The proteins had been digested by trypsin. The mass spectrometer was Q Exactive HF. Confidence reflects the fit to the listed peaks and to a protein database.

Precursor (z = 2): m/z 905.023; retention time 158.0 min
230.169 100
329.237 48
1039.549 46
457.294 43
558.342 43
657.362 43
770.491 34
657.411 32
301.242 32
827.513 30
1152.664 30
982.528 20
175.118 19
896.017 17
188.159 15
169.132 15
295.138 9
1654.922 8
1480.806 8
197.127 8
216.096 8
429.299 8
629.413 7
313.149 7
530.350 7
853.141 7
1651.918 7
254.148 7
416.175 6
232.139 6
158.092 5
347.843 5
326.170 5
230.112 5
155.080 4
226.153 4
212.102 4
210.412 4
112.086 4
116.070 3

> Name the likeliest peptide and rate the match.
{"[TMT6plex]-VQTVLGPVEPSQLGR": 0.99}

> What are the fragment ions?
112.09 immonium R-NH3, 155.08 int(GP), 158.09 y1-NH3, 169.13 int(PV-CO), 175.12 y1, 197.13 int(PV), 212.10 int(QT-H2O), 216.10 int(SQ), 230.11 int(QT), 230.17 tag ion, 232.14 y2, 254.15 int(GPV), 295.14 int(PSQ-H2O), 301.24 a1, 313.15 int(PSQ), 326.17 int(PVE), 329.24 b1, 429.30 a2, 457.29 b2, 530.35 a3, 558.34 b3, 629.41 a4, 657.36 y6, 657.41 b4, 770.49 b5, 827.51 b6, 896.02 prec-H2O++, 982.53 y9, 1039.55 y10, 1152.66 b9, 1480.81 y14

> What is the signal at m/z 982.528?
It is y9 at m/z 982.528: the last 9 residues (PVEPSQLGR), charge 1+.

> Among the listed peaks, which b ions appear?
b1, b2, b3, b4, b5, b6 and b9.

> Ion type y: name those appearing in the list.
y1, y2, y6, y9, y10 and y14.

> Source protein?
N-acetyltaurine hydrolase (Pter, Q63530, Rattus norvegicus), residues 8 to 22.